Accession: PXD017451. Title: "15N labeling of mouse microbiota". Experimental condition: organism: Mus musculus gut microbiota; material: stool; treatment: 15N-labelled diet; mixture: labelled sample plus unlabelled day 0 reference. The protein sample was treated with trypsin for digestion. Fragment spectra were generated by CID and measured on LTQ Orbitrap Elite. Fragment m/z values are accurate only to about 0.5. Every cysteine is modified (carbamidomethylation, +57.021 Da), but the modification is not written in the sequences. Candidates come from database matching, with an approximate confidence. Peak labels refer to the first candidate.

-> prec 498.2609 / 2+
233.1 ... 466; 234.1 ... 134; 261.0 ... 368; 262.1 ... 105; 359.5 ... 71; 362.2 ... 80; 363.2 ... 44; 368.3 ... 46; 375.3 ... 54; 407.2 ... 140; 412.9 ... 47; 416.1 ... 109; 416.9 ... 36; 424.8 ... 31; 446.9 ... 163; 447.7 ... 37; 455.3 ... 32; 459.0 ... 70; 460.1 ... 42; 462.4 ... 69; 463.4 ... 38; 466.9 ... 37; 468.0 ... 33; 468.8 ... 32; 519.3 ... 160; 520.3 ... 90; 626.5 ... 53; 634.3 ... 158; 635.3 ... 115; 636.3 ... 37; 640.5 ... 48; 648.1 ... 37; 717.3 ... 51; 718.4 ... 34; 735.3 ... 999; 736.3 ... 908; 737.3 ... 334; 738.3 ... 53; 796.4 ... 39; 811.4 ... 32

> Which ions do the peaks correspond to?
y3 +VTR at 375.3, y4 +S at 462.4, y5 +G at 519.3, y6 +D at 634.3, y7 +T at 735.3, y7 2+ at 368.3, y8 2+ +I at 424.8, b2 +FI at 261.0, b3 +T at 362.2, y7-H2O at 717.3, a2 at 233.1

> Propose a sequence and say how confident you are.
  FITDGSVTR	0.99

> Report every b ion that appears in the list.
b2 and b3.

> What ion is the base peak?
What appears at m/z 735.3 is y7, namely the last 7 residues (TDGSVTR), charge 1+.

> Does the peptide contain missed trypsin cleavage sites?
Zero missed sites.